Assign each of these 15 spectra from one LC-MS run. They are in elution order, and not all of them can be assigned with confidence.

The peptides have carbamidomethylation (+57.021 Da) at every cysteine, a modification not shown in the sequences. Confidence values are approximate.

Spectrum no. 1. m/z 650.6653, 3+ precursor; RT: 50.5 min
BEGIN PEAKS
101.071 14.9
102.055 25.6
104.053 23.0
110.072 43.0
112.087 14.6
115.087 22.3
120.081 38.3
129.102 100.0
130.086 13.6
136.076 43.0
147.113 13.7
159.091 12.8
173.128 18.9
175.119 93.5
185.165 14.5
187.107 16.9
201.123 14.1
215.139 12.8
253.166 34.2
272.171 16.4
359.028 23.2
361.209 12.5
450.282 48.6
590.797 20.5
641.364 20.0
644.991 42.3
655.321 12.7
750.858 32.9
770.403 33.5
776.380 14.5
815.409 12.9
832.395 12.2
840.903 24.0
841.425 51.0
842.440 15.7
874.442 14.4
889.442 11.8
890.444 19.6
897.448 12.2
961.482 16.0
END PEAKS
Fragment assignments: 102.06 -> imm E; 104.05 -> imm M; 112.09 -> imm R-NH3; 120.08 -> imm F; 175.12 -> y1; 253.17 -> b2-NH3; 361.21 -> y5++; 450.28 -> y3; 590.80 -> y10++; 641.36 -> b5; 644.99 -> precursor-NH3+++; 655.32 -> y11++; 750.86 -> b13++; 770.40 -> b6; 776.38 -> y13++; 832.40 -> y14-NH3++; 840.90 -> y14++; 890.44 -> y7-NH3; 961.48 -> y8-NH3
Peptide call: IRELEEAMAGERDKFR [0.99]

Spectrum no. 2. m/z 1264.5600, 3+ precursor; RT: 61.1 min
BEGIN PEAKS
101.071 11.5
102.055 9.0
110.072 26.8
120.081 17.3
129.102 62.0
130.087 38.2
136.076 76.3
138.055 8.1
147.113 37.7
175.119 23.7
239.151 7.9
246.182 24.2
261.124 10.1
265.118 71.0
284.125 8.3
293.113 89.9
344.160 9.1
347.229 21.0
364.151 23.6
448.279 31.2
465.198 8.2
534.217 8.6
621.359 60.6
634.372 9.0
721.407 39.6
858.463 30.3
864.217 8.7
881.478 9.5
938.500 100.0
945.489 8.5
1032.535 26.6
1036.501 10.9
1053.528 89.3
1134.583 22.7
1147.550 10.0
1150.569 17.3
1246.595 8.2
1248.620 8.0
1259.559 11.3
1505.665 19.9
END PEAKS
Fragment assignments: 101.07 -> imm Q; 102.06 -> imm E; 110.07 -> imm H; 120.08 -> imm F; 129.10 -> y1-H2O; 130.09 -> y1-NH3; 136.08 -> imm Y; 147.11 -> y1; 246.18 -> y2; 265.12 -> a2; 293.11 -> b2; 347.23 -> y3; 364.15 -> b3; 448.28 -> y4; 465.20 -> b4; 534.22 -> b5-H2O; 634.37 -> y6; 721.41 -> y7; 858.46 -> y8; 945.49 -> y9; 1032.54 -> y10; 1134.58 -> b10; 1147.55 -> y11; 1248.62 -> b11; 1505.67 -> y14
Peptide call: YEATSVQQKVNFSEEGETEEDDQDSSHSSVTTVK isolated at M+1 [0.90]

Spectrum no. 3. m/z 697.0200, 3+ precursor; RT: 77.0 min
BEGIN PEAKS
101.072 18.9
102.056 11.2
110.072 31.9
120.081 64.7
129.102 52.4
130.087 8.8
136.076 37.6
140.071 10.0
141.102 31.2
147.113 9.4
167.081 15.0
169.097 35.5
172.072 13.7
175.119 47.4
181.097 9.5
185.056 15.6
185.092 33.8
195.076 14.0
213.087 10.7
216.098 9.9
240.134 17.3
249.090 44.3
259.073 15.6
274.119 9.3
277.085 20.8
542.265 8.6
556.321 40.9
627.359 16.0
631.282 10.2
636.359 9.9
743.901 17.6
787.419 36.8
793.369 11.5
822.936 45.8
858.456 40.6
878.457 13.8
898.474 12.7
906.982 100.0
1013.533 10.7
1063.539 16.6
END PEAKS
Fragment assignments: 101.07 -> imm Q; 102.06 -> imm E; 141.10 -> PA-CO internal; 169.10 -> PA internal; 175.12 -> y1; 213.09 -> b2-CH4SO; 216.10 -> SQ internal; 240.13 -> PAA internal; 249.09 -> a2; 259.07 -> b2-H2O; 277.09 -> b2; 636.36 -> y11++; 743.90 -> y13++; 787.42 -> y14++; 822.94 -> y15++; 858.46 -> y16++; 898.47 -> y17-NH3++; 906.98 -> y17++; 1013.53 -> y8-NH3
Peptide call: M(ox)EPAASSQAAVEELRTQVR [0.90]

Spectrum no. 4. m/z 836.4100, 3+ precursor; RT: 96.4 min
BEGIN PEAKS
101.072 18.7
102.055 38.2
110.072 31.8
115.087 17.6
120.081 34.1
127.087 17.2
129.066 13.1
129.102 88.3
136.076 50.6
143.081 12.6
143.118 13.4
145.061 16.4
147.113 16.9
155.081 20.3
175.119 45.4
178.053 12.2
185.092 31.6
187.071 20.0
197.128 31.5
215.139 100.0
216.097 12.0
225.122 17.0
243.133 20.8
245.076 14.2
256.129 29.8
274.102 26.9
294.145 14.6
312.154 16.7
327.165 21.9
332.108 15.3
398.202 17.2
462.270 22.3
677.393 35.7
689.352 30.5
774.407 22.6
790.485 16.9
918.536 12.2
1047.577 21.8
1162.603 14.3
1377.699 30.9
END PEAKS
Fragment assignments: 101.07 -> imm Q; 102.06 -> a1; 145.06 -> SG internal; 175.12 -> y1; 187.07 -> GE internal; 215.14 -> a2; 216.10 -> SQ internal; 225.12 -> b2-H2O; 243.13 -> b2; 245.08 -> DE internal; 274.10 -> SGE internal; 312.15 -> b3-H2O; 332.11 -> ESD internal; 462.27 -> y4; 677.39 -> y6; 689.35 -> y12++; 774.41 -> y14++; 790.49 -> y7; 918.54 -> y8; 1047.58 -> y9; 1162.60 -> y10; 1377.70 -> y12
Peptide call: ELSGESDELGISQDEQLSKSSLR [0.90]

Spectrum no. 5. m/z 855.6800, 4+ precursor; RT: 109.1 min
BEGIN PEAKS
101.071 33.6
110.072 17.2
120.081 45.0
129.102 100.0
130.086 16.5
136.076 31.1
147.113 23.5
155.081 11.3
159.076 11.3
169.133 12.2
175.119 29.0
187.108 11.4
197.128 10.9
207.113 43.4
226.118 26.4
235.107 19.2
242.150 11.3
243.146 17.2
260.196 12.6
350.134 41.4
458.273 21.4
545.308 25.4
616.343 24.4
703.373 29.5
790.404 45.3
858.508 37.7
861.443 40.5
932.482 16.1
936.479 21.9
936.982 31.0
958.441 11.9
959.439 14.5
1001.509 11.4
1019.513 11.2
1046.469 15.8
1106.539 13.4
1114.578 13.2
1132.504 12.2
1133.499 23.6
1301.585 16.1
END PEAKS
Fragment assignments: 136.08 -> imm Y; 175.12 -> y1; 226.12 -> PAG internal; 458.27 -> y4; 545.31 -> y5; 616.34 -> y6; 703.37 -> y7; 790.40 -> y8; 861.44 -> y9; 932.48 -> y10; 1001.51 -> y11-H2O; 1019.51 -> y11; 1106.54 -> y12; 1114.58 -> b11
Peptide call: INKTSPVTASDPAGPSYAAATLQ(deam)ASSAASSASPVSR [0.70] / INKTSPVTASDPAGPSYAAATLQASSAASSASPVSR isolated at M+1 [0.15]

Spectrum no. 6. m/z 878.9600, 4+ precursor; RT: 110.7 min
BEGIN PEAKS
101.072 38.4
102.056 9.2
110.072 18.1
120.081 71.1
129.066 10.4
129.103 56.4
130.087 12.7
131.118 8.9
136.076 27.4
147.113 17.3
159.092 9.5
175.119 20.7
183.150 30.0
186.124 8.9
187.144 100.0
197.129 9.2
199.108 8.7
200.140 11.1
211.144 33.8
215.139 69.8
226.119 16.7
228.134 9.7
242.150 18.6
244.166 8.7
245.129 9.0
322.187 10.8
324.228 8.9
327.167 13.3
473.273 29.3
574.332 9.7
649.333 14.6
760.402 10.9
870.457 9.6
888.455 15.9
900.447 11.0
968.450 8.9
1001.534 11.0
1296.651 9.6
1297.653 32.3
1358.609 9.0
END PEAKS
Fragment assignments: 101.07 -> imm Q; 102.06 -> imm E; 110.07 -> imm H; 120.08 -> imm F; 129.10 -> y1-H2O; 130.09 -> y1-NH3; 147.11 -> y1; 183.15 -> PL-CO internal; 187.14 -> a2; 197.13 -> b2-H2O; 199.11 -> PT internal; 200.14 -> y2-H2O; 211.14 -> PL internal; 215.14 -> b2; 228.13 -> y5-H2O++; 245.13 -> FP internal; 324.23 -> PLI internal; 327.17 -> GPTA internal; 473.27 -> y5; 968.45 -> y9; 1358.61 -> y12
Peptide call: TLFPLIEAKKKDQVTAQEIFQDNHEDGPTAK isolated at M+1 [0.60]

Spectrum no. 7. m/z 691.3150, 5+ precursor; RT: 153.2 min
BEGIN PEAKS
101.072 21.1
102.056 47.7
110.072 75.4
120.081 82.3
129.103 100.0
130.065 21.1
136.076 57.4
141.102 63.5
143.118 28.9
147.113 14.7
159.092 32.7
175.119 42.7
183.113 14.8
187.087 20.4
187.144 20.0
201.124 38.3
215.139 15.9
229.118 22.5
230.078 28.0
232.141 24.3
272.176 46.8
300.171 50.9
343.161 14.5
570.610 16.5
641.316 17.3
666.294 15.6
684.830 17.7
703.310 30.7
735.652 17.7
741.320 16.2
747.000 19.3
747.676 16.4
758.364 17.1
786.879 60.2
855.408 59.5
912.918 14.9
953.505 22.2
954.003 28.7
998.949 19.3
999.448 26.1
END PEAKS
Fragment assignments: 101.07 -> imm Q; 102.06 -> imm E; 110.07 -> imm H; 120.08 -> imm F; 159.09 -> imm W; 175.12 -> y1; 201.12 -> LD-CO internal; 229.12 -> LD internal; 230.08 -> DN internal; 232.14 -> y2; 272.18 -> a2; 300.17 -> b2; 343.16 -> LDN internal; 570.61 -> y14+++; 641.32 -> y10++; 666.29 -> y17+++; 684.83 -> y11++; 747.00 -> y19+++; 758.36 -> y12++; 786.88 -> y13++; 855.41 -> y14++; 912.92 -> y15++; 998.95 -> y17++; 999.45 -> y17++ iso1
Peptide call: LWLDNTENDLNQGDDHGFSPLHWACREGR [0.90]

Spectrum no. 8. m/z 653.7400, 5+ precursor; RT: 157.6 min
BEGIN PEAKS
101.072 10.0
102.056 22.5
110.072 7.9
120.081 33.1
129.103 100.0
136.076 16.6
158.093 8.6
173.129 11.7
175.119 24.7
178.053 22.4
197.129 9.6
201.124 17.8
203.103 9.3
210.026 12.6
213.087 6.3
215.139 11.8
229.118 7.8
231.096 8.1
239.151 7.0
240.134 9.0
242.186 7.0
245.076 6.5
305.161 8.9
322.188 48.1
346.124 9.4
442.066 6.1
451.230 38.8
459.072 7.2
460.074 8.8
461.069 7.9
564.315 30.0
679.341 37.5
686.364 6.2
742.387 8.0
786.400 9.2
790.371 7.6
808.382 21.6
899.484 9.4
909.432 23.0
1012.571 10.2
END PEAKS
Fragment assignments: 101.07 -> imm Q; 102.06 -> imm E; 120.08 -> imm F; 158.09 -> y1-NH3; 173.13 -> SL-CO internal; 175.12 -> y1; 197.13 -> TL-H2O internal; 201.12 -> SL internal; 203.10 -> ET-CO internal; 213.09 -> ET-H2O internal; 215.14 -> TL internal; 229.12 -> DL internal; 231.10 -> ET internal; 239.15 -> b2-H2O; 240.13 -> b2-NH3; 242.19 -> LK internal; 245.08 -> DE internal; 305.16 -> y2-NH3; 322.19 -> y2; 346.12 -> DET internal; 451.23 -> y3; 564.32 -> y4; 679.34 -> y5; 786.40 -> b7; 790.37 -> y6-H2O; 808.38 -> y6; 899.48 -> b8; 909.43 -> y7; 1012.57 -> b9
Peptide call: KQLADETLLKVDLENRCQSLTEDLEFR isolated at M+1 [0.90]

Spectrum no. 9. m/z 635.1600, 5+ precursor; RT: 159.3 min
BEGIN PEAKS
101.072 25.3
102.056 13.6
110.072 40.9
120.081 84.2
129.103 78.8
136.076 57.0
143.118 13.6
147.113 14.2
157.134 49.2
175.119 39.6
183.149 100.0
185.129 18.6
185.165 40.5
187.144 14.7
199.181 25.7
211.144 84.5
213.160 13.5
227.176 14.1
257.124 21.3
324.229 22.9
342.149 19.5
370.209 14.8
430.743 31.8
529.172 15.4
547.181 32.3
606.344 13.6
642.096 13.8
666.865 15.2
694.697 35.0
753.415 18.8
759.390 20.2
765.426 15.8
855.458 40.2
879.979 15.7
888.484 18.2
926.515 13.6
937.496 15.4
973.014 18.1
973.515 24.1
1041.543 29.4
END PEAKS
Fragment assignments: 101.07 -> imm Q; 102.06 -> imm E; 110.07 -> imm H; 157.13 -> a2; 175.12 -> y1; 185.13 -> b2; 257.12 -> GAQ internal; 324.23 -> LPL internal; 370.21 -> GAQL internal; 430.74 -> y7++; 694.70 -> y18+++; 759.39 -> y13++; 855.46 -> y23+++; 879.98 -> y15++; 888.48 -> y24+++; 937.50 -> y16++; 973.01 -> y17++; 973.52 -> y17++ iso1; 1041.54 -> y18++
Peptide call: ALPLIVGAQLIHADKLGEKVEDSTMPIRR isolated at M+1 [0.90]

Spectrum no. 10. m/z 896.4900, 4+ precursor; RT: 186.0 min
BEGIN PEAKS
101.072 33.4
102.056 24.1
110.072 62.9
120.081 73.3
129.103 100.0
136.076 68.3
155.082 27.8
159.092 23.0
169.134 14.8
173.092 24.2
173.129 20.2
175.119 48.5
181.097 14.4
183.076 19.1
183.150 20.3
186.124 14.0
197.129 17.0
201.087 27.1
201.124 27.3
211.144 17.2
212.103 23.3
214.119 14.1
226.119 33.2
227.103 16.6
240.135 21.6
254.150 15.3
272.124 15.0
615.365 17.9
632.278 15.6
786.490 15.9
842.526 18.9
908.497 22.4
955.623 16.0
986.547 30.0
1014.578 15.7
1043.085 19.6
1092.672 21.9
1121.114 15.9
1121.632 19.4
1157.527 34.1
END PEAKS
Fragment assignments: 101.07 -> imm Q; 102.06 -> a1; 110.07 -> imm H; 173.09 -> a2; 175.12 -> y1; 183.08 -> b2-H2O; 201.09 -> b2; 214.12 -> AAA internal; 272.12 -> b3; 615.37 -> y5; 842.53 -> y7; 908.50 -> y15++; 955.62 -> y8; 986.55 -> y17++; 1043.09 -> y18++; 1092.67 -> y9; 1121.11 -> y20++
Peptide call: EAAASLSLTLQKEGVIGVTEEQVHHIVKQALQR [0.90]

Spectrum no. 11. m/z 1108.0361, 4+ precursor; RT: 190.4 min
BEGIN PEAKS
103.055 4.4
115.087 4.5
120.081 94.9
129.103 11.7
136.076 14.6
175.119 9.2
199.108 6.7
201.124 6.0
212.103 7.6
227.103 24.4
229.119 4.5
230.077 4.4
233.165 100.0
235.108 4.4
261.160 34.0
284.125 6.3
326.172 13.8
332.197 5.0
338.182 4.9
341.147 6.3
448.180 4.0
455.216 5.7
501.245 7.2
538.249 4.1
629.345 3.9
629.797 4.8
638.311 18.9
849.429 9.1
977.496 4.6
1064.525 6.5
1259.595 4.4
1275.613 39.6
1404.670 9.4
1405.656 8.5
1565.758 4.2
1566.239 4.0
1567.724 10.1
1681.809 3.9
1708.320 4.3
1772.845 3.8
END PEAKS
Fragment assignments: 120.08 -> imm F; 136.08 -> imm Y; 175.12 -> y1; 199.11 -> PE-CO internal; 201.12 -> EV-CO internal; 212.10 -> PN internal; 227.10 -> PE internal; 229.12 -> EV internal; 230.08 -> DGG internal; 233.17 -> a2; 235.11 -> FS internal; 261.16 -> b2; 284.13 -> GPE internal; 326.17 -> PEV internal; 332.20 -> b3; 338.18 -> y2; 341.15 -> EPN internal; 455.22 -> PEVE internal; 501.25 -> y3; 629.35 -> y4; 629.80 -> y10-NH3++; 638.31 -> y10++; 849.43 -> y6; 977.50 -> y7; 1064.53 -> y8; 1275.61 -> y10; 1404.67 -> y11; 1567.72 -> y12
Peptide call: FIADGGPEVETIALQNNRENQAFSFLYEPNSQGYKYYR [0.90]

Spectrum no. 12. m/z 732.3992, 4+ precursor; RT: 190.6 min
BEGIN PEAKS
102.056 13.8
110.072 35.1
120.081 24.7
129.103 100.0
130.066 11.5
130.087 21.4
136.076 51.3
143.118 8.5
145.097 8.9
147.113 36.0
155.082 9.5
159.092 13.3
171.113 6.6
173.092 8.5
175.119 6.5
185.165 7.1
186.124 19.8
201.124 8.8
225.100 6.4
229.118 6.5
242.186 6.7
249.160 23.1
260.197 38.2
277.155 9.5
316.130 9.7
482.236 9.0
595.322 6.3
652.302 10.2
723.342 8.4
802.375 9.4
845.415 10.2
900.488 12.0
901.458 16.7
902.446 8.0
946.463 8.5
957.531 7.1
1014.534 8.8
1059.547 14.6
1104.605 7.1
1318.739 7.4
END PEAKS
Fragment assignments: 102.06 -> imm E; 110.07 -> imm H; 120.08 -> imm F; 129.10 -> y1-H2O; 130.09 -> y1-NH3; 143.12 -> IG-CO internal; 145.10 -> a2; 147.11 -> y1; 155.08 -> b2-H2O; 159.09 -> imm W; 171.11 -> IG internal; 173.09 -> b2; 186.12 -> GK internal; 201.12 -> EV-CO internal; 225.10 -> SH internal; 229.12 -> EV internal; 242.19 -> y2-H2O; 260.20 -> y2; 316.13 -> WE internal; 802.38 -> b7; 900.49 -> y16++; 1014.53 -> b9; 1104.61 -> y9; 1318.74 -> y11
Peptide call: ATEGKWEVLIGSSHILTPTRFLDDLK [0.90]

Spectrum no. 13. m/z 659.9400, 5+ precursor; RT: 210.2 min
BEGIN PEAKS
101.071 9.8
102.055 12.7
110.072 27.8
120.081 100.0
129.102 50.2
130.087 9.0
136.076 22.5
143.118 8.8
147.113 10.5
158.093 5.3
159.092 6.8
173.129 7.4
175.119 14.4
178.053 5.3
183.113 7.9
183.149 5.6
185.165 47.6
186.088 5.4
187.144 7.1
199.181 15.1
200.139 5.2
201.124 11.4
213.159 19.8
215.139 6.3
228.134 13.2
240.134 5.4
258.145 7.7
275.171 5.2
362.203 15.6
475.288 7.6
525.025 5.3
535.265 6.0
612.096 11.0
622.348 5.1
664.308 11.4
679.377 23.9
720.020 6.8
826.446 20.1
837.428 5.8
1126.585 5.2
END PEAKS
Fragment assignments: 101.07 -> imm Q; 102.06 -> imm E; 110.07 -> imm H; 120.08 -> imm F; 129.10 -> y1-H2O; 130.09 -> y1-NH3; 147.11 -> y1; 158.09 -> NA-CO internal; 173.13 -> LS-CO internal; 183.11 -> LS-H2O internal; 185.17 -> a2; 186.09 -> NA internal; 200.14 -> LN-CO internal; 201.12 -> LS internal; 213.16 -> b2; 228.13 -> LN internal; 258.15 -> y2-NH3; 275.17 -> y2; 362.20 -> y3; 475.29 -> y4; 679.38 -> y6; 826.45 -> y7; 1126.59 -> y10
Peptide call: VLLNAEDKVFNEIRN(deam)EHFSNVFGFLSQK [0.30] / VLLN(deam)AEDKVFNEIRNEHFSNVFGFLSQK [0.30] / VLLNAEDKVFN(deam)EIRNEHFSNVFGFLSQK [0.25]
Same sequence; the site is what is uncertain.

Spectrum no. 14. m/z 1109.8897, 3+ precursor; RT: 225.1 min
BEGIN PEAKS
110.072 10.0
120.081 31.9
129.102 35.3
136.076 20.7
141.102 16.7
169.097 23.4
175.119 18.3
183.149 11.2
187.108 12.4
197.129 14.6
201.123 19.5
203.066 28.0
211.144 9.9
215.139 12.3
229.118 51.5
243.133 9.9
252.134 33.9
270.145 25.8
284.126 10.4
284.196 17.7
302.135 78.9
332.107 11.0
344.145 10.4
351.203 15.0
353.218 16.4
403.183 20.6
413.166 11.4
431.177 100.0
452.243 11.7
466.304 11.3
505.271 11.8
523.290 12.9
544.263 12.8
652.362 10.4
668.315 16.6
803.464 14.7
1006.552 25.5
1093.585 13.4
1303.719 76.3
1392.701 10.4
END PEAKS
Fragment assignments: 120.08 -> imm F; 136.08 -> imm Y; 141.10 -> PA-CO internal; 169.10 -> PA internal; 175.12 -> y1; 183.15 -> IP-CO internal; 197.13 -> VP internal; 201.12 -> TV internal; 203.07 -> b2; 211.14 -> IP internal; 215.14 -> EI-CO internal; 229.12 -> VE internal; 243.13 -> EI internal; 252.13 -> PAT-H2O internal; 270.15 -> PAT internal; 284.13 -> b3-H2O; 302.14 -> b3; 332.11 -> DDT internal; 344.15 -> DVE internal; 403.18 -> a4; 413.17 -> b4-H2O; 431.18 -> b4; 544.26 -> b5; 652.36 -> y11++; 668.32 -> y5; 1006.55 -> y8; 1093.59 -> y9; 1303.72 -> y11; 1392.70 -> y25++
Peptide call: SDVEIPATVTAFSFEDDTVPLSPLKYMAQR [0.90]

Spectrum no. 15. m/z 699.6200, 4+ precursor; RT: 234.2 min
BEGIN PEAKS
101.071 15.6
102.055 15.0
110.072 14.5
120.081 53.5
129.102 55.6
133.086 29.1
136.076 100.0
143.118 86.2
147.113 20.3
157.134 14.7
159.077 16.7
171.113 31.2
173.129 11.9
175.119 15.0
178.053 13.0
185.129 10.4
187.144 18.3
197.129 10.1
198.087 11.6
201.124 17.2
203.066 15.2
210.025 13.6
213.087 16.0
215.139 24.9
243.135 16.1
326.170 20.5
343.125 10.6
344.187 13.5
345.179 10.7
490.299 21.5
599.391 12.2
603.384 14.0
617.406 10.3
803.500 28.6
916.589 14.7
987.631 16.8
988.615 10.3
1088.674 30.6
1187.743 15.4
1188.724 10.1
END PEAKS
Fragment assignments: 101.07 -> imm Q; 102.06 -> imm E; 129.10 -> y1-H2O; 136.08 -> imm Y; 143.12 -> a2; 147.11 -> y1; 157.13 -> AI-CO internal; 159.08 -> AS internal; 171.11 -> b2; 173.13 -> VT-CO internal; 185.13 -> AI internal; 187.14 -> TL-CO internal; 197.13 -> TL-H2O internal; 201.12 -> VT internal; 203.07 -> SD internal; 215.14 -> TL internal; 243.14 -> IE internal; 344.19 -> y3-H2O; 345.18 -> y3-NH3; 490.30 -> y4; 603.38 -> y5; 803.50 -> y7; 916.59 -> y8; 987.63 -> y9; 1088.67 -> y10; 1187.74 -> y11
Peptide call: AVSDASAGDYGSAIETLVTAISLIKQSK [0.90]

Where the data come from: Taxonomy: Homo sapiens. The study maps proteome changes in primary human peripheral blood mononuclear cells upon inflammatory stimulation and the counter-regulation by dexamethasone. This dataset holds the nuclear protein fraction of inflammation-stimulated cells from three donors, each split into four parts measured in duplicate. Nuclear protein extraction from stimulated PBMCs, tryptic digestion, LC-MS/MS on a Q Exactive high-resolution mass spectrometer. The sample: material: peripheral blood mononuclear cells; treatment: inflammatory stimulation; extract: nuclear proteins; method: Q Exactive LC-MS/MS. Protein cleavage by trypsin. Frag. method: HCD.